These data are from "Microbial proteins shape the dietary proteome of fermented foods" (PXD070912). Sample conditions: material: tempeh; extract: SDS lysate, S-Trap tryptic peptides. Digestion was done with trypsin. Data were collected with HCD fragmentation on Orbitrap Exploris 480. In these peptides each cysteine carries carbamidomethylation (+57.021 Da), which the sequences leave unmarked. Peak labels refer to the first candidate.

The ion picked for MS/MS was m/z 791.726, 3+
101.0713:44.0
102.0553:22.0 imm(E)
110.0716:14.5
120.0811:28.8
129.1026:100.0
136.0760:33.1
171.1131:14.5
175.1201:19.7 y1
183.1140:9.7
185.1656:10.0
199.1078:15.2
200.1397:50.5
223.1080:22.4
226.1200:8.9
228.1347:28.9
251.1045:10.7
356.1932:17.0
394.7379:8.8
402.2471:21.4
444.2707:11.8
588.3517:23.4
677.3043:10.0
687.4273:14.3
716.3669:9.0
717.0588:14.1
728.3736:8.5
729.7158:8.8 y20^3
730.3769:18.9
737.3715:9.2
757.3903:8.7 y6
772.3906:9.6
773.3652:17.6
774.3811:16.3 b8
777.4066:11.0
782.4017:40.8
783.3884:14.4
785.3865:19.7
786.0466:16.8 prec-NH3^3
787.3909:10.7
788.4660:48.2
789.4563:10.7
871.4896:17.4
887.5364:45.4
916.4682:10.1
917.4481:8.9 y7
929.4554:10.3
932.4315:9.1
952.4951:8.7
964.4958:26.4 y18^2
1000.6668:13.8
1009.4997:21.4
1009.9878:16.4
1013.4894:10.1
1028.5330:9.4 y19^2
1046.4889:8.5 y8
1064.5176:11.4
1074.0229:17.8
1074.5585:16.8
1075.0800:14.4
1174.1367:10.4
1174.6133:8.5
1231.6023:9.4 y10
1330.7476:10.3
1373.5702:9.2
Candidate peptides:
* GEMKGSAITGPIGKECADLWPR 0.90
Modifications: only the fixed ones
Elemental formula: C102H165N29O32S2
Calculated monoisotopic mass: 2372.1617 Da
Explained intensity: 13%
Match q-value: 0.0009